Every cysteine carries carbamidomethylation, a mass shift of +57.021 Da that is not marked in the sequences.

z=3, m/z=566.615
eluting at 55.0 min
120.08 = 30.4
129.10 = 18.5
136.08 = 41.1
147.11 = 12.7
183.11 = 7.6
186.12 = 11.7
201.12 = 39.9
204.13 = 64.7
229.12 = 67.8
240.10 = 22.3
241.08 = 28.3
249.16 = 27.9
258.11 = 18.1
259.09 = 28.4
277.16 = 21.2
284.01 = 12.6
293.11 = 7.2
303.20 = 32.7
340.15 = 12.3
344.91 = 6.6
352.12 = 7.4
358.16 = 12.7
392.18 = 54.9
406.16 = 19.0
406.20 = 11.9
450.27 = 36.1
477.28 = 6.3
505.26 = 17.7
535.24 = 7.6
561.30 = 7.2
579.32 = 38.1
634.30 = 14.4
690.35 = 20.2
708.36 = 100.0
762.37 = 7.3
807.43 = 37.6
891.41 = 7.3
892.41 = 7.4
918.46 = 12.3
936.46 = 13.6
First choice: VQ[+0.9840]YLEQEVEEFVGK
Reliability: 0.99
Could also be: n/a
Mods: deamidation on Q2
Explained intensity: 94%
From protein: BAG family molecular chaperone regulator 4 (BAG4, O95429)
Position in protein: 390-403
Measured neutral mass: 1696.823 Da
Order taken from the database: V1-Q2
What each peak is: y6 = 708.36, b2 = 229.12, y2 = 204.13, b3 = 392.18, immonium Y = 136.08, a2 = 201.12, y5 = 579.32, y7 = 807.43, y4 = 450.27, y3 = 303.20, immonium F = 120.08, internal-EE = 259.09, internal-EE-H2O = 241.08, internal-YL-CO = 249.16, internal-EQ-H2O = 240.10, internal-YL = 277.16, y6-H2O = 690.35, internal-EEF = 406.16, y1-H2O = 129.10, internal-EQ = 258.11, b4 = 505.26, b5 = 634.30, y8 = 936.46, y1 = 147.11, internal-EVE = 358.16, y8-H2O = 918.46, internal-EVE-H2O = 340.15, y2-H2O = 186.12, internal-Q[+0.9840]YLE = 535.24, b7 isotope = 892.41, b7 = 891.41, b6 = 762.37, y5-H2O = 561.30, internal-Q[+0.9840]Y = 293.11

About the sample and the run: Source organism: Homo sapiens. Digested with trypsin. How were the ions fragmented? By HCD.